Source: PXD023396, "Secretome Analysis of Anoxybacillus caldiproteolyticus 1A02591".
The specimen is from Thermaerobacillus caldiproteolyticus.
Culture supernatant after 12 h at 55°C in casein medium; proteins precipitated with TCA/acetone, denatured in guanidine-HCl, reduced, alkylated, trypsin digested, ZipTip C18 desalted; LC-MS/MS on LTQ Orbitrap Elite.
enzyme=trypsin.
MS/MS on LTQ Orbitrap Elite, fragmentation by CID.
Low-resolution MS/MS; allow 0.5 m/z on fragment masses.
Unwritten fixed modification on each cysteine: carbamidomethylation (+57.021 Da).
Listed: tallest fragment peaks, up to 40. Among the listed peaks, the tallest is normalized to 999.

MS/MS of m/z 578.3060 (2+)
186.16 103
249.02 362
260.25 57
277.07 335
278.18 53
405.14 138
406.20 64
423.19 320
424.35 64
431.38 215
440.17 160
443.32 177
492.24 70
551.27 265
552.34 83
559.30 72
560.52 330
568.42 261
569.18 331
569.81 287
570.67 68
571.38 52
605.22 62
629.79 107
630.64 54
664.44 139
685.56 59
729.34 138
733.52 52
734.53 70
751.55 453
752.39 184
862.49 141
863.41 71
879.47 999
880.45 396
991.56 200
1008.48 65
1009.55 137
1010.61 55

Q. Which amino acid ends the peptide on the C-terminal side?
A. K (lysine).

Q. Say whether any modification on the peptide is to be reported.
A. No reportable modification.

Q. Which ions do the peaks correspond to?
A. 249.02: a2 | 260.25: y2 | 277.07: b2 | 405.14: b3 | 423.19: y3 | 424.35: y3 isotope | 431.38: y7-H2O²⁺ | 440.17: y7²⁺ | 492.24: b4 | 551.27: y4 | 552.34: y4 isotope | 569.18: precursor-H2O²⁺ | 605.22: b5 | 664.44: y5 | 734.53: y6-NH3 | 751.55: y6 | 752.39: y6 isotope | 862.49: y7-NH3 | 863.41: y7-NH3 isotope | 879.47: y7 | 880.45: y7 isotope | 991.56: b8-H2O or y8-NH3 | 1008.48: y8 | 1009.55: b8 | 1010.61: b8 isotope

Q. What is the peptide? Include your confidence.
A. FEQSLQYLK
Estimated probability: 0.99

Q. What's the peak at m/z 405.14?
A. For m/z 405.14, the assignment is b3: the first 3 residues (FEQ), charge 1+.